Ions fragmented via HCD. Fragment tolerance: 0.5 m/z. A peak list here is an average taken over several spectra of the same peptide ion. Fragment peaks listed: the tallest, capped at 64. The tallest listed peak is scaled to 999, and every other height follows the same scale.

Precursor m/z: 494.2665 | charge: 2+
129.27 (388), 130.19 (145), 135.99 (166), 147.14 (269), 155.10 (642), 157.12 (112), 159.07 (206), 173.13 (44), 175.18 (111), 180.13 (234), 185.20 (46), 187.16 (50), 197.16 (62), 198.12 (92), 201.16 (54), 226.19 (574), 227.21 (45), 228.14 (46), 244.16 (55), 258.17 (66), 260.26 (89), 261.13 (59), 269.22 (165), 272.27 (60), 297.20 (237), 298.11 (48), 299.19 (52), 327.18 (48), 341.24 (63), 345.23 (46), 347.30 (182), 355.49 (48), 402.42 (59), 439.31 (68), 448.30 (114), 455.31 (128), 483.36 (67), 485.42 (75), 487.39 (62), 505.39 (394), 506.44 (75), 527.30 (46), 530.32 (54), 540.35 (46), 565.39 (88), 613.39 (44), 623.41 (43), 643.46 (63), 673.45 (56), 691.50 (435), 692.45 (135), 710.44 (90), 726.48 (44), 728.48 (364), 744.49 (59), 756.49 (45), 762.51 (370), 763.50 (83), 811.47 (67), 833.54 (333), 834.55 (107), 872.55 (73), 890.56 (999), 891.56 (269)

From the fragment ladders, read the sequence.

The precursor ion at m/z 494.2665 carries charge 2+, so its neutral mass is 986.518 Da.

y ions read from the C-terminal end; the starting point is water plus a proton (19.018):
y1 147.14: +128.12 = K/Q
y2 260.26: +113.12 = L/I
y3 347.30: +87.04 = S
y4 448.30: +101.00 = T
y5 505.39: +57.09 = G
y6 691.50: +186.11 = W
y7 762.51: +71.01 = A
y8 833.54: +71.03 = A
y9 890.56: +57.02 = G
The gap from the last y ion to the whole peptide (MH+) is 96.97, which corresponds to P

b series, N-terminal residue first, counted from a proton (1.007):
b2 155.10: +154.09 = a gap that fits G + P (order open)
b3 226.19: +71.09 = A
b4 297.20: +71.01 = A
b5 483.36: +186.16 = W
b6 540.35: +56.99 = G
b8 728.48: +188.13 = a gap that fits G + M, or S + T (order open)
From the final b ion to the full peptide (MH+, water subtracted): 241.04 = a gap that fits K/Q + L/I (order open)

Answer: the peptide is PGAAWGTSLK, with calculated mass 986.519 Da. The ladders do not distinguish L from I or K from Q.

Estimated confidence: 99%
Identified fragments: 129.27 y1-H2O, 147.14 y1, 155.10 b2, 159.07 W immonium, 198.12 a3, 226.19 b3, 260.26 y2, 269.22 a4, 297.20 b4, 347.30 y3, 448.30 y4, 455.31 a5, 483.36 b5, 485.42 parent-H2O^2, 487.39 y5-H2O, 505.39 y5, 506.44 y5 M+1, 540.35 b6, 613.39 a7, 623.41 b7-H2O, 673.45 y6-H2O, 691.50 y6, 692.45 y6 M+1, 710.44 b8-H2O, 728.48 b8, 744.49 y7-H2O, 762.51 y7, 763.50 y7 M+1, 833.54 y8, 834.55 y8 M+1, 872.55 y9-H2O, 890.56 y9, 891.56 y9 M+1